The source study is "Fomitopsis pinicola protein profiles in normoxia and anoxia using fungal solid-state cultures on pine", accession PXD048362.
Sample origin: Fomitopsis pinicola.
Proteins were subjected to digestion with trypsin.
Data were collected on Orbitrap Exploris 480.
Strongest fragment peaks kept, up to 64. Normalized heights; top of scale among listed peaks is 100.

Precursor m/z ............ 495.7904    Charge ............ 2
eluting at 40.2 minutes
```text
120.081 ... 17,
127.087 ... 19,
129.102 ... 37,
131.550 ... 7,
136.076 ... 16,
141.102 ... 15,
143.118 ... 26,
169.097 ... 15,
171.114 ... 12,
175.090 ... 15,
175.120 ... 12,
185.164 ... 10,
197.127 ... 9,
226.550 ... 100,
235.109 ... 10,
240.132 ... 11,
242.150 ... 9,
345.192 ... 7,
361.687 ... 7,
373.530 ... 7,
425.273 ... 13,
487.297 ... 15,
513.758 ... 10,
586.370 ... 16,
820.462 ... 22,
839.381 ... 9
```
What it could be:
1) AVAYVGAALR	99%
Chemical formula: C45H75N13O12 | Share of listed intensity explained: 29% | Cleavages seen: 5 of 9 | Precursor neutral mass: 989.566 Da
What each peak is: 175.120 y_1, 487.297 y_5, 586.370 y_6, 820.462 y_8, 171.114 b_2, 242.150 b_3, 143.118 a_2, 136.076 imm Y